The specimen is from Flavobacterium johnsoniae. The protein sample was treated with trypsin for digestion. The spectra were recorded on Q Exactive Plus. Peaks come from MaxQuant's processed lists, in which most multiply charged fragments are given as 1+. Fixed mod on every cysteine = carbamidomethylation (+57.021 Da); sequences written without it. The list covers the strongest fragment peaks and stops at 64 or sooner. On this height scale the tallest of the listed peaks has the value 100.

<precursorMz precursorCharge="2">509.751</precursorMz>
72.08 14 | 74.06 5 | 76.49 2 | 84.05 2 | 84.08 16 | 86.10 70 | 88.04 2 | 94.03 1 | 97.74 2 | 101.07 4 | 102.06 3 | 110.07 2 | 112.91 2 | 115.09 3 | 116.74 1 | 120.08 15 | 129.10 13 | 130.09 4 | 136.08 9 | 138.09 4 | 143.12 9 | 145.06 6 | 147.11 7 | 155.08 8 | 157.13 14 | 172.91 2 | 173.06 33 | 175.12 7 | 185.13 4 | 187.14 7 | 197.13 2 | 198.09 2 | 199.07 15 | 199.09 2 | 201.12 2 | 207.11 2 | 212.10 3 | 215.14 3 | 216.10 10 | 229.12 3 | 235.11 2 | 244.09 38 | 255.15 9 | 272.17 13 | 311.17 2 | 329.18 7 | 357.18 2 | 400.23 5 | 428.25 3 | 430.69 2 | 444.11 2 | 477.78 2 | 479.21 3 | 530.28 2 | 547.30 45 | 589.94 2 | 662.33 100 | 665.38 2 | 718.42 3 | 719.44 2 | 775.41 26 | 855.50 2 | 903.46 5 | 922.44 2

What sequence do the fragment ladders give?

The neutral mass is 1017.487 Da for the 2+ precursor at m/z 509.751.

y series | from C-terminus | start H2O + H+ (19.018):
y1 175.12: +156.10 = R
y2 272.17: +97.05 = P
y3 400.23: +128.06 = Q
y4 547.30: +147.07 = F
y5 662.33: +115.03 = D
y6 775.41: +113.08 = L/I
Subtracting the last y ion from MH+: 243.08 = tentatively D + Q, or E + N, or G + W, order unknown

Here is the b series, read from the N-terminus and starting from a proton (1.007):
b2 173.06: +172.05 = tentatively D + G, order unknown
b3 244.09: +71.03 = A
b4 357.18: +113.09 = L/I

These singly charged ions give only part of the sequence: [gap 172.05]ALDFQPR. Each L may be isoleucine.

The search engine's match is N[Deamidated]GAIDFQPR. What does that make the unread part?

172.05: N[Deamidated]G, 172.048 by calculation
Its calculated mass is 1017.488 Da, and the precursor gives 1017.487.

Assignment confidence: 0.99
Peak labels:
- y5+, 662.33
- imm L/I, 86.10
- y4+, 547.30
- b3+, 244.09
- b2+, 173.06
- y6+, 775.41
- imm F, 120.08
- int AI-CO, 157.13
- y2+, 272.17
- a3+, 216.10
- y2-NH3+, 255.15
- a4+, 329.18
- y1+, 175.12
- a2+, 145.06
- y3+, 400.23
- int AI, 185.13
- imm Q, 101.07
- int ID, 229.12
- int ID-CO, 201.12
- imm Q-NH3, 84.05
- b4+, 357.18
- a1+, 88.04